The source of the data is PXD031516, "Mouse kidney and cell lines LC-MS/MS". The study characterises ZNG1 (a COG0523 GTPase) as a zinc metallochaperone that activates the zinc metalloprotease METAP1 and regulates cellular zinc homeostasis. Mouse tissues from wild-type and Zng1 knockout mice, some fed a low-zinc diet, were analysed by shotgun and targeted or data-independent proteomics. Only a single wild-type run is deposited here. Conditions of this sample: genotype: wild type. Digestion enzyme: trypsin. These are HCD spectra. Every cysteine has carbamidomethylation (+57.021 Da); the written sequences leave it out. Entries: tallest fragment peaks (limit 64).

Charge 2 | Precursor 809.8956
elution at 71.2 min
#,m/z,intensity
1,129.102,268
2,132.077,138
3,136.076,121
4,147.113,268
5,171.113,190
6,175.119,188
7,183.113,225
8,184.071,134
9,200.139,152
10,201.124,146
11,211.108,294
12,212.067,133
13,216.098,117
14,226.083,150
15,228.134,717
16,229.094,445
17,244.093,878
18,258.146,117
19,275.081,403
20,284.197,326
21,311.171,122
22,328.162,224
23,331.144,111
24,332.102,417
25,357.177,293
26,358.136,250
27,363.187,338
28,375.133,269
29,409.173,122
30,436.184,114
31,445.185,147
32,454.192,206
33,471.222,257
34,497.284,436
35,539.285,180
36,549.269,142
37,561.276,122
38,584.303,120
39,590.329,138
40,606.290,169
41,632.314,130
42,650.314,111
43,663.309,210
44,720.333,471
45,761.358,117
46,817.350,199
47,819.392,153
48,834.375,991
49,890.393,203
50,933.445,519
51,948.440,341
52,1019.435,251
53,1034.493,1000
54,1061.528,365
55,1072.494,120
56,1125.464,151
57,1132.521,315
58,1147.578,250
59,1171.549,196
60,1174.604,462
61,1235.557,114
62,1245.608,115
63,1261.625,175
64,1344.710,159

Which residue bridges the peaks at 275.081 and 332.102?
Gap 57.021: glycine (G), residue mass 57.021.

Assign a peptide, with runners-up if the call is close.
NCGILIENDQSISR
Assignment confidence: 98%

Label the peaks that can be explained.
1174.604 is y10; 332.102 is b3; 275.081 is b2; 1061.528 is y9; 948.440 is y8; 175.119 is y1; 1344.710 is y12; 819.392 is y7; 445.185 is b4; 590.329 is y5
Further peaks fit a co-eluting peptide: LNENLTVNGGGWSEK, 2+, precursor 809.40. Ions: 147.113 is y1; 228.134 is b2; 357.177 is b3; 363.187 is y3; 471.222 is b4; 549.269 is y4; 584.303 is b5; 606.290 is y5; 663.309 is y6; 720.333 is y7; 834.375 is y8; 933.445 is y9; 1034.493 is y10; 1147.578 is y11; 1261.625 is y12